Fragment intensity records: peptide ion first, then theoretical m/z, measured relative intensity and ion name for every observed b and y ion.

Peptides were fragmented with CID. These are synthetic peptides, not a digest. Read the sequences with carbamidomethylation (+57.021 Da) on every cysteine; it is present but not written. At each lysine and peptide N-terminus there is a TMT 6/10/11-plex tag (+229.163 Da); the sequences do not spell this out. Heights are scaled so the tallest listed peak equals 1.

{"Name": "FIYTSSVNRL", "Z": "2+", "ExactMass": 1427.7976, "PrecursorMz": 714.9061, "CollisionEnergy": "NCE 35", "mz_array": [377.239,490.323,588.346,649.359,653.386,675.378,754.434,776.426,841.466,928.498,939.489,1027.566,1052.573,1141.609], "intensity_array": [0.631,0.526,0.105,0.737,0.368,0.158,0.211,0.368,0.158,0.211,1.000,0.105,0.737,0.158], "assignment": ["b(1)","b(2)","y(5)","b(9)++","b(3)","y(6)","b(4)","y(7)","b(5)","b(6)","y(8)","b(7)","y(9)","b(8)"]}

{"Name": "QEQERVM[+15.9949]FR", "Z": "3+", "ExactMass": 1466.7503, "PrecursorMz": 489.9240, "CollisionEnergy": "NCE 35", "mz_array": [358.229,450.740,469.223,573.792,615.330,647.327,744.373], "intensity_array": [0.020,0.040,1.000,0.010,0.020,0.010,0.010], "assignment": ["b(1)","b(5)++","y(3)","b(7)++","b(3)","b(8)++","b(4)"]}

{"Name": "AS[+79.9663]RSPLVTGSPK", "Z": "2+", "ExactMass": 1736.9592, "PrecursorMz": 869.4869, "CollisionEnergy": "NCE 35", "mz_array": [301.207,376.276,465.795,468.206,473.328,510.776,514.321,557.837,560.361,561.299,589.810,617.382,624.307,633.326,635.888,681.853,711.339,718.430,719.387,808.392,817.498,921.476,930.582,1020.544,1027.635,1114.667,1121.592,1178.613,1265.645,1270.768,1362.698,1437.766], "intensity_array": [0.110,0.510,0.020,0.050,1.000,0.020,0.030,0.040,0.130,0.040,0.060,0.440,0.100,0.100,0.270,0.340,0.140,0.650,0.220,0.110,0.220,0.110,0.040,0.530,0.610,0.210,0.040,0.090,0.110,0.220,0.170,0.020], "assignment": ["b(1)","y(1)","y(7)++","b(2)","y(2)","b(7)++","y(8)++","y(9)++","y(3)","b(8)++","b(9)++","y(4)","b(3)","b(10)++","y(10)++","b(11)++","b(4)","y(5)","y(11)++","b(5)","y(6)","b(6)","y(7)","b(7)","y(8)","y(9)","b(8)","b(9)","b(10)","y(10)","b(11)","y(11)"]}

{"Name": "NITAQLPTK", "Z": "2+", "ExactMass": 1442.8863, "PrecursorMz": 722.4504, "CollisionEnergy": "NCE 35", "mz_array": [344.213,376.276,457.297,477.323,558.345,574.376,629.382,687.460,757.441,815.519,870.525,886.556,967.577,987.604,1068.625,1100.688], "intensity_array": [0.220,0.170,0.200,0.040,0.170,1.000,0.170,0.270,0.520,0.110,0.570,0.180,0.010,0.330,0.040,0.090], "assignment": ["b(1)","y(1)","b(2)","y(2)","b(3)","y(3)","b(4)","y(4)","b(5)","y(5)","b(6)","y(6)","b(7)","y(7)","b(8)","y(8)"]}

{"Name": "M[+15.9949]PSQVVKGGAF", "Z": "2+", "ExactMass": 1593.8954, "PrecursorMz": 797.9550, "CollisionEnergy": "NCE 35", "mz_array": [377.206,561.290,609.856,622.875,651.386,679.897,689.349,708.424,715.416,807.493,887.486,906.561,1034.620,1121.652,1218.704,1301.765,1358.787], "intensity_array": [0.320,0.020,0.150,0.150,0.090,0.160,0.070,0.280,0.290,0.170,0.070,0.110,0.060,0.030,1.000,0.080,0.010], "assignment": ["b(1)","b(3)","y(10)++","b(7)++","b(8)++","b(9)++","b(4)","y(5)","b(10)++","y(6)","b(6)","y(7)","y(8)","y(9)","y(10)","b(8)","b(9)"]}

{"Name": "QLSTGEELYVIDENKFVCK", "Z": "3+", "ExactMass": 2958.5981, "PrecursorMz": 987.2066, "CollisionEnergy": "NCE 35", "mz_array": [358.229,376.276,471.313,536.306,558.345,570.354,627.376,635.375,659.393,691.897,716.414,749.410,782.443,805.952,845.457,855.487,937.018,974.499,993.560,1058.082,1087.583,1089.588,1122.603,1139.701,1151.114,1201.638,1245.154,1250.647,1253.744,1301.696,1349.715,1382.787,1462.799,1497.814,1577.826,1610.898,1706.869,1709.966,1820.911], "intensity_array": [0.129,0.118,0.129,0.212,0.082,0.047,0.200,0.118,0.082,1.000,0.071,0.212,0.224,0.153,0.118,0.141,0.118,0.165,0.024,0.024,0.224,0.235,0.035,0.059,0.059,0.129,0.329,0.106,0.059,0.035,0.118,0.059,0.094,0.118,0.224,0.047,0.035,0.024,0.035], "assignment": ["b(1)","y(1)","b(2)","y(2)","b(3)","y(5)++","y(6)++","y(3)","b(4)","y(7)++","b(5)","y(8)++","y(4)","y(9)++","b(6)","y(10)++","y(11)++","b(7)","y(12)++","y(13)++","b(8)","b(15)++","y(14)++","y(5)","y(15)++","y(16)++","y(17)++","b(9)","y(6)","y(18)++","b(10)","y(7)","b(11)","y(8)","b(12)","y(9)","b(13)","y(10)","b(14)"]}

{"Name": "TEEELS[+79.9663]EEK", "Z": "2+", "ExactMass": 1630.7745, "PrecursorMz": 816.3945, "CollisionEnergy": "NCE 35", "mz_array": [331.218,376.276,457.725,460.260,505.318,586.768,589.303,634.361,718.346,801.359,831.430,914.443,998.428,1127.471,1172.529,1256.513,1301.571], "intensity_array": [0.110,0.520,0.040,0.290,0.480,0.030,0.370,0.720,1.000,0.190,0.320,0.080,0.020,0.050,0.050,0.230,0.020], "assignment": ["b(1)","y(1)","y(5)++","b(2)","y(2)","y(7)++","b(3)","y(3)","b(4)","y(4)","b(5)","y(5)","b(6)","b(7)","y(7)","b(8)","y(8)"]}

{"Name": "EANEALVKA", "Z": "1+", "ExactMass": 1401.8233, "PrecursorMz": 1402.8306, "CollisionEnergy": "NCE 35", "mz_array": [447.313,544.293,546.381,659.465,673.335,730.502,744.373,857.457,859.545,956.525,973.588,1044.625,1313.783], "intensity_array": [0.090,0.050,0.080,0.070,0.180,0.110,0.300,0.480,0.050,0.520,0.120,0.220,1.000], "assignment": ["y(2)","b(3)","y(3)","y(4)","b(4)","y(5)","b(5)","b(6)","y(6)","b(7)","y(7)","y(8)","b(8)"]}

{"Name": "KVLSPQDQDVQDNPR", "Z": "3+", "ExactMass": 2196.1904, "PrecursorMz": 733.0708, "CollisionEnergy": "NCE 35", "mz_array": [272.172,294.218,343.752,386.215,400.294,422.201,443.810,492.336,501.242,556.366,587.428,613.879,629.300,656.300,677.908,686.497,699.816,728.369,735.422,784.956,799.581,843.396,848.985,886.613,906.499,963.520,971.454,1012.047,1086.481,1111.724,1214.540,1226.751,1311.592,1398.624,1511.708,1610.777], "intensity_array": [0.070,0.070,0.150,0.490,0.340,0.030,0.300,0.020,0.090,0.220,0.080,1.000,0.130,0.180,0.130,0.090,0.030,0.090,0.070,0.180,0.160,0.110,0.100,0.280,0.870,0.120,0.310,0.070,0.130,0.020,0.020,0.030,0.180,0.070,0.020,0.010], "assignment": ["y(2)","b(1)++","b(2)++","y(3)","b(3)++","y(7)++","b(4)++","b(5)++","y(4)","b(6)++","b(1)","b(7)++","y(5)","y(11)++","b(8)++","b(2)","y(12)++","y(6)","b(9)++","b(10)++","b(3)","y(7)","b(11)++","b(4)","b(12)++","b(13)++","y(8)","b(14)++","y(9)","b(6)","y(10)","b(7)","y(11)","y(12)","y(13)","y(14)"]}

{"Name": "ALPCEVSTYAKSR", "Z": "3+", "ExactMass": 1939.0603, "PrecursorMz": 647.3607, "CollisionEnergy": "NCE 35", "mz_array": [301.207,345.727,414.291,427.258,477.782,511.344,521.298,570.832,619.409,635.354,671.375,690.446,715.369,763.895,800.417,820.437,839.966,853.509,883.482,899.486,954.557,986.518,1041.589,1140.657,1269.700], "intensity_array": [0.194,0.020,0.337,0.051,0.041,0.020,0.041,0.582,0.163,0.306,0.092,0.102,0.051,1.000,0.439,0.296,0.061,0.102,0.184,0.061,0.041,0.041,0.122,0.031,0.010], "assignment": ["b(1)","y(4)++","b(2)","y(5)++","y(6)++","b(3)","y(7)++","y(8)++","y(3)","y(9)++","b(4)","y(4)","y(10)++","y(11)++","b(5)","y(12)++","b(11)++","y(5)","b(12)++","b(6)","y(6)","b(7)","y(7)","y(8)","y(9)"]}